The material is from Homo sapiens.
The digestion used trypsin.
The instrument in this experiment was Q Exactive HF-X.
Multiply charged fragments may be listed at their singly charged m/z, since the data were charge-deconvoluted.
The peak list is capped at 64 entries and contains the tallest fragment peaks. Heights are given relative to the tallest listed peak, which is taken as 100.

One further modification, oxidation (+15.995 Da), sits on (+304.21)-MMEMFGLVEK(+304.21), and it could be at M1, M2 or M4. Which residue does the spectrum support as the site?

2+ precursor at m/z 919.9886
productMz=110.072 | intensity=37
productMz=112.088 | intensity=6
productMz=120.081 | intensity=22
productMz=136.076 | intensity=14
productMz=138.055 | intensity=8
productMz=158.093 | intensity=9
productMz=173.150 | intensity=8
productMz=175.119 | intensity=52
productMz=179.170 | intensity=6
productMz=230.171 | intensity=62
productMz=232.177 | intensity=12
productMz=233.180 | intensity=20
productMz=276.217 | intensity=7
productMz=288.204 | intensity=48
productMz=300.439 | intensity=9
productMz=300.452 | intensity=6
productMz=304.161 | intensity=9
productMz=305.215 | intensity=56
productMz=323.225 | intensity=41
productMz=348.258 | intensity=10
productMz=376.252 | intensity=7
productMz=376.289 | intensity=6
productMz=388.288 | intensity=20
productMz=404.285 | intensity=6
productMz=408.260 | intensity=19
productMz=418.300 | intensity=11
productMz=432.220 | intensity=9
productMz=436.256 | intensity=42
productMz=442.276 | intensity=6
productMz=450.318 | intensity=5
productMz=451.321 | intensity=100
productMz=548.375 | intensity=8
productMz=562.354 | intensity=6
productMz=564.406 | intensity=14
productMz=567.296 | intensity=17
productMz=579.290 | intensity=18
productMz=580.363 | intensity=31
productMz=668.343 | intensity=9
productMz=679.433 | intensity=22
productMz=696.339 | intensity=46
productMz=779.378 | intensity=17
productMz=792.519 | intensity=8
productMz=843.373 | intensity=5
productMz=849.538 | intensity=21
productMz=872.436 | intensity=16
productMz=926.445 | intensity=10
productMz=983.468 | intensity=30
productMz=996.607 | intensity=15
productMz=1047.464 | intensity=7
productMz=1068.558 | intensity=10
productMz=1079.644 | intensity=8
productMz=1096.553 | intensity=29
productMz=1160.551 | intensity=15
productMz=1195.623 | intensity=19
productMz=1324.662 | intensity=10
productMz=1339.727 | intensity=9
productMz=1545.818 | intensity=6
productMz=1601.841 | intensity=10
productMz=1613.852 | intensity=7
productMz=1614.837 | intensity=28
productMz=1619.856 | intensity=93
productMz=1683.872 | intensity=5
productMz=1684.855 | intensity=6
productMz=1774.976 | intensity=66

What is seen for b2 at 567.296 and b3 at 696.339 fits M4 and does not fit M2. Judged by b1 at 436.256, b2 at 567.296 and b3 at 696.339, the fit is to M4 and not to M1. M4 is the site: (+304.21)-MMEM(+15.99)FGLVEK(+304.21).

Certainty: 99%
Peak assignments: 120.08 imm F, 305.22 tag ion, 408.26 a1, 436.26 b1, 451.32 y1, 562.35 y2-H2O, 567.30 b2, 580.36 y2, 668.34 a3, 679.43 y3, 696.34 b3, 779.38 b4-CH4SO, 792.52 y4, 843.37 b4, 849.54 y5, 926.45 b5-CH4SO, 983.47 b6-CH4SO, 996.61 y6, 1047.46 b6, 1079.64 y7-CH4SO, 1096.55 b7-CH4SO, 1160.55 b7, 1195.62 b8-CH4SO, 1324.66 b9-CH4SO, 1339.73 y9-CH4SO